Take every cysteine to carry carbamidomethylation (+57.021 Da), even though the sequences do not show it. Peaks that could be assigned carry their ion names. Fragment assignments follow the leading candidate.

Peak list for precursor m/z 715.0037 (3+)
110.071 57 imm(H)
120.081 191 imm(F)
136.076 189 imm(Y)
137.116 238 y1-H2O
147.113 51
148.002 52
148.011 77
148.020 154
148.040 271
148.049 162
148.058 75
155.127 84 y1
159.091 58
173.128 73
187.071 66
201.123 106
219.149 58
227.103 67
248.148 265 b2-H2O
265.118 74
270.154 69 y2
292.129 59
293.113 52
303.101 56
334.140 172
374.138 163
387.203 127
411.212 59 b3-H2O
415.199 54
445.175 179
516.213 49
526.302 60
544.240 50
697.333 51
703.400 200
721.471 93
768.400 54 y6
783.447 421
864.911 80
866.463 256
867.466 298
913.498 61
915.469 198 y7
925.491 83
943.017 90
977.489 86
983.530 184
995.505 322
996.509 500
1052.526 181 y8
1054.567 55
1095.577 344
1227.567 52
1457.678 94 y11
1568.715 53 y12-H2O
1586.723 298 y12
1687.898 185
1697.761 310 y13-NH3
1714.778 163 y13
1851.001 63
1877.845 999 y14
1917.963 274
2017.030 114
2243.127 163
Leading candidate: EK[Label:13C(6)15N(2)]YQEEFEHFQQELDK[Label:13C(6)15N(2)]
Reliability: confident
Mods: a heavy SILAC label on K2 and a heavy SILAC label on K16
Calculated monoisotopic mass: 2141.9877 Da
Mass error: +0.7 ppm
Explained intensity: 36%
Cleavages seen: 9 of 15
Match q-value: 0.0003
From protein: Protein ERGIC-53 (LMAN1, P49257)
Protein positions: 287-302
Organism: Homo sapiens
Residues the ladder does not order: E1-K2, E6-E8, Q11-L14

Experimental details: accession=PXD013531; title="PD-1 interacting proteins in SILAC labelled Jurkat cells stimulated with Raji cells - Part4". Sample origin: Homo sapiens. Sample details: strain: Jurkat T cells with heavy-labelled Raji B cells; material: PD-1-OST affinity-purified complexes from cell lysate; extract: Strep-Tactin affinity purification. Peptides were produced with trypsin as the protease. The instrument was Orbitrap Fusion Lumos. Peaks come from MaxQuant's processed lists, in which most multiply charged fragments are given as 1+.